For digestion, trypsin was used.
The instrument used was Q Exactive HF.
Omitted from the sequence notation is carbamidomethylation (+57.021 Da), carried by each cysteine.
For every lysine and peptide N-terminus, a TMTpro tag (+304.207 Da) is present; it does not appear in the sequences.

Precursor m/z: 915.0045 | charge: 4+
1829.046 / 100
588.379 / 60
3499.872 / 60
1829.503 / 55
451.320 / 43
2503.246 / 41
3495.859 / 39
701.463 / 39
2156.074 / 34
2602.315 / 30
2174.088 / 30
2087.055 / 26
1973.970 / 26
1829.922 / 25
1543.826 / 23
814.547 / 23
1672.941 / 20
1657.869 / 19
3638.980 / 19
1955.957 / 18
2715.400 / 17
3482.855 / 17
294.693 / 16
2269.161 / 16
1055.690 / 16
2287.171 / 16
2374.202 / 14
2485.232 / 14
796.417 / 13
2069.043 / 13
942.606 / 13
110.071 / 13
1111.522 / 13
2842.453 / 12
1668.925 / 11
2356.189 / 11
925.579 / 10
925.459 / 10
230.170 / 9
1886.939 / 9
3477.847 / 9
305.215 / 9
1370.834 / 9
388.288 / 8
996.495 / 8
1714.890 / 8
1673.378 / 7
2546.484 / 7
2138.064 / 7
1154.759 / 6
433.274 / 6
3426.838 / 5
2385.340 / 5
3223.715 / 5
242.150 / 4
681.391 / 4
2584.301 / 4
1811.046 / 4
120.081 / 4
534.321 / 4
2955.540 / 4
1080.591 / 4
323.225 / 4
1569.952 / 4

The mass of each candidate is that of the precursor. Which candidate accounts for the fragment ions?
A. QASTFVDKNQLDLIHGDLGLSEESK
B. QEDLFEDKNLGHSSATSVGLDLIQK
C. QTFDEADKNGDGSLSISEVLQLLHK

Option C, QTFDEADKNGDGSLSISEVLQLLHK.

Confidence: 99%
Peaks accounted for: 110.071 [imm H], 120.081 [imm F], 242.150 [internal-LQ], 294.693 [y2(2+)], 305.215 [whole tag], 433.274 [b1], 451.320 [y1], 534.321 [b2], 588.379 [y2], 681.391 [b3], 701.463 [y3], 796.417 [b4], 814.547 [y4], 925.459 [b5], 925.579 [y5-NH3], 942.606 [y5], 996.495 [b6], 1055.690 [y6], 1111.522 [b7], 1154.759 [y7], 1370.834 [y9], 1543.826 [b8], 1657.869 [b9], 1714.890 [b10], 1811.046 [y14-NH3], 1829.922 [b11], 1886.939 [b12], 1955.957 [b13-H2O], 1973.970 [b13], 2069.043 [b14-H2O], 2087.055 [b14], 2156.074 [b15-H2O], 2174.088 [b15], 2269.161 [b16-H2O], 2287.171 [b16], 2356.189 [b17-H2O], 2374.202 [b17], 2485.232 [b18-H2O], 2503.246 [b18], 2546.484 [y18], 2584.301 [b19-H2O], 2602.315 [b19], 2715.400 [b20]